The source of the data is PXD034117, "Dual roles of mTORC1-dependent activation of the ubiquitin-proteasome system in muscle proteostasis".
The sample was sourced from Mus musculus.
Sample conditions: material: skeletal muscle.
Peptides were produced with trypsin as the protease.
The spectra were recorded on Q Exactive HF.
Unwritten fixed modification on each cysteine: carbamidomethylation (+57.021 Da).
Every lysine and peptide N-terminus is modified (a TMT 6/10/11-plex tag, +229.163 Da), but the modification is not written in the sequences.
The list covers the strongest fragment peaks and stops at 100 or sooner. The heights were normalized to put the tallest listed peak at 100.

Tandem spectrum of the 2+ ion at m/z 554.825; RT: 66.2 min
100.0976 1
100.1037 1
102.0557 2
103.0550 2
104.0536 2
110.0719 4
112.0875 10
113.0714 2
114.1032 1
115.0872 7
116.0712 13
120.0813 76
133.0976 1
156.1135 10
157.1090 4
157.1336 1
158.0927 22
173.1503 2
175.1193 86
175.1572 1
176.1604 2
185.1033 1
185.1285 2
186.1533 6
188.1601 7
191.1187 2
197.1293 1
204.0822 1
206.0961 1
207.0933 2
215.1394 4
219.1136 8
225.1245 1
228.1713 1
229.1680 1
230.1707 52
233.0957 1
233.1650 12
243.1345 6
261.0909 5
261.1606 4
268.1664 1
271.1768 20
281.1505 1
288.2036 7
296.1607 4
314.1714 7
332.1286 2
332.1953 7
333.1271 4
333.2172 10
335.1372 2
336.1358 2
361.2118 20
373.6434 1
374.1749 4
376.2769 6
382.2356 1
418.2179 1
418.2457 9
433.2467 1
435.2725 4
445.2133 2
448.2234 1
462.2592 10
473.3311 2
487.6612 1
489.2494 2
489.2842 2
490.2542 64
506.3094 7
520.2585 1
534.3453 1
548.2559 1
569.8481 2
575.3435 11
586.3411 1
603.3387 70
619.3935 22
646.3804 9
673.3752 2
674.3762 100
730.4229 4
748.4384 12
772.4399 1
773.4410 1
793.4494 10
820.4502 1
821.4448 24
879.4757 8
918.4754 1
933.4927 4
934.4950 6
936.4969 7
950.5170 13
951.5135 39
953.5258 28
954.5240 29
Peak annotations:
175.1193,y1+
288.2036,y2+
435.2725,y3+
506.3094,y4+
619.3935,y5+
748.4384,y6+
361.2118,b1+
490.2542,b2+
603.3387,b3+
674.3762,b4+
821.4448,b5+
157.1090,y1-H2O+
158.0927,y1-NH3+
271.1768,y2-NH3+
418.2457,y3-NH3+
489.2842,y4-NH3+
730.4229,y6-H2O+
333.2172,a1+
462.2592,a2+
575.3435,a3+
646.3804,a4+
793.4494,a5+
157.1336,internal LA-CO
185.1285,internal LA
191.1187,internal AF-CO
215.1394,internal EL-CO
219.1136,internal AF
225.1245,internal EL-H2O
233.1650,internal FL-CO
243.1345,internal EL
261.1606,internal FL
296.1607,internal ELA-H2O
314.1714,internal ELA
332.1953,internal LAF
102.0557,E immonium
104.0536,M immonium
112.0875,R-NH3 immonium
120.0813,F immonium
230.1707,cleaved tag
Candidates, best first:
  MELAFLR - high, 99%
Modifications: only the fixed ones
Elemental formula: C48[13C]4H86N11[15N]O12S
Theoretical neutral mass: 1107.6313 Da
Matched intensity: 74%
Backbone bonds with an ion: 6 of 6
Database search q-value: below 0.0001